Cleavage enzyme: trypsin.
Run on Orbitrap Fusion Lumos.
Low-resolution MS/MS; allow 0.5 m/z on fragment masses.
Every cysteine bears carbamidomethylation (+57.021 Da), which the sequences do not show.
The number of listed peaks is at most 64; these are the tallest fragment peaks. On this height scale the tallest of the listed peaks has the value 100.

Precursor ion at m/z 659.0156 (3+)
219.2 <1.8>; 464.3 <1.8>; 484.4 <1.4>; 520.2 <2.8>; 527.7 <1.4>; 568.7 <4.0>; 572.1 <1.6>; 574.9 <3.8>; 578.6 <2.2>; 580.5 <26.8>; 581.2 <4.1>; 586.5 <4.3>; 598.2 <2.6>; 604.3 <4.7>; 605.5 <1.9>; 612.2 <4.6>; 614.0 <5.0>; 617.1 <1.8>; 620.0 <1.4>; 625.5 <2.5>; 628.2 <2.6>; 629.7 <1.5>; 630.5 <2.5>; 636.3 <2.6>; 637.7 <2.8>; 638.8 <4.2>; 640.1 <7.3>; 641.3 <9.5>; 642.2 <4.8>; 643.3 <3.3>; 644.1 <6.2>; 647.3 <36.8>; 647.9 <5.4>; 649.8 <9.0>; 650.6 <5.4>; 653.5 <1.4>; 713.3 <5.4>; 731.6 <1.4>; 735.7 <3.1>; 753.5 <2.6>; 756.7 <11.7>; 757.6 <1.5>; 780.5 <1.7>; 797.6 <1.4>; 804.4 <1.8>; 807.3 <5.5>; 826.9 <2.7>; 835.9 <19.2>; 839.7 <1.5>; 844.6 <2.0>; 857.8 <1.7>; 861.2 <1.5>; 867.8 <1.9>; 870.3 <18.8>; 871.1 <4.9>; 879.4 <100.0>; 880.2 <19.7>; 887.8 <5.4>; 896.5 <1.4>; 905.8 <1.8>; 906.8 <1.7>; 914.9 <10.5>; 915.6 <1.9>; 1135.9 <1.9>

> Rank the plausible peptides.
FASGTSMASPHVAGLSTLLK (99%)

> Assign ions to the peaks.
879.4 y18²⁺
647.3 y13²⁺
580.5 y18-H2O³⁺
835.9 y17²⁺
870.3 y18-H2O²⁺ or y18-NH3²⁺
756.7 y15²⁺
914.9 b19²⁺ or y19²⁺
586.5 y18³⁺
753.5 b8

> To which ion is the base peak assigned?
At m/z 879.4 the ion is y18²⁺, which denotes the last 18 residues (SGTSMASPHVAGLSTLLK), charge 2+.

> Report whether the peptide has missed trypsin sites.
No site was missed.

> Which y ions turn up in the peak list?
y13, y15, y17 and y18.

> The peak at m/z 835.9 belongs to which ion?
The ion y17²⁺ accounts for m/z 835.9: the last 17 residues (GTSMASPHVAGLSTLLK), charge 2+.